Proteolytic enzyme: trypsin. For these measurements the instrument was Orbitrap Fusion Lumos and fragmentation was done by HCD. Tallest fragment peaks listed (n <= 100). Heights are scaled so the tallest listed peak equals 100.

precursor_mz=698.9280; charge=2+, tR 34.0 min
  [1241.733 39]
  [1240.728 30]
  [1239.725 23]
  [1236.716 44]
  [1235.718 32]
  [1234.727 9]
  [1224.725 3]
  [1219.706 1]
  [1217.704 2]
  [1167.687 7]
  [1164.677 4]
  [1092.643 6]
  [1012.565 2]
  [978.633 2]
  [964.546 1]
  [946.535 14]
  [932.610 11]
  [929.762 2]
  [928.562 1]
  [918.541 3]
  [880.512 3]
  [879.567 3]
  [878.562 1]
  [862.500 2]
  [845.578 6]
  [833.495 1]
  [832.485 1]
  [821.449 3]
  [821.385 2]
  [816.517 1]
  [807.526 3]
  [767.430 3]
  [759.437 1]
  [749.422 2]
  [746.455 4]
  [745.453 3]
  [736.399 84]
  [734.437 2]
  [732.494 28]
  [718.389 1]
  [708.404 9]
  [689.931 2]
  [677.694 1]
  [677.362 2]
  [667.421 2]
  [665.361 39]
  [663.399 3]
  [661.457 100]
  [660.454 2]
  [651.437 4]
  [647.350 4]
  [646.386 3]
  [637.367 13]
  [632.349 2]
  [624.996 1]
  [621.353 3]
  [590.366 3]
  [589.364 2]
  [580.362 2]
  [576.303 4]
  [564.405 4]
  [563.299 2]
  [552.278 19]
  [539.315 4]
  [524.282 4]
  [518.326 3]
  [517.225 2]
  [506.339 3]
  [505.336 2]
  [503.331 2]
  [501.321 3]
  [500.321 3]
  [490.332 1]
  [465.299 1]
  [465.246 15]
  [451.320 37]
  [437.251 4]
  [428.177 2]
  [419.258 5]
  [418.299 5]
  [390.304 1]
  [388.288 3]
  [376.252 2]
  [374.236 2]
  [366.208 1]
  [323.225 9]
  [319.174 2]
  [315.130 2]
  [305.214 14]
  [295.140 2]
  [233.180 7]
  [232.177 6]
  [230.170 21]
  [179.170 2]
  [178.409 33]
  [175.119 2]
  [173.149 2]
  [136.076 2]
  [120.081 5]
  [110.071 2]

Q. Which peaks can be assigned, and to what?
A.
| m/z | ion |
|---|---|
| 451.32 | y(1) |
| 564.41 | y(2) |
| 661.46 | y(3) |
| 732.49 | y(4) |
| 845.58 | y(5) |
| 932.61 | y(6) |
| 465.25 | b(1) |
| 552.28 | b(2) |
| 665.36 | b(3) |
| 736.40 | b(4) |
| 946.54 | b(6) |
| 647.35 | b(3)-H2O |
| 718.39 | b(4)-H2O |
| 437.25 | a(1) |
| 524.28 | a(2) |
| 637.37 | a(3) |
| 708.40 | a(4) |
| 918.54 | a(6) |
| 305.21 | whole tag |

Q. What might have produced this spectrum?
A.
1. [TMTpro]-C[Carbamidomethyl]SLAPLK[TMTpro] | almost certain, 99%

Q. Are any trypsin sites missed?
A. No, none.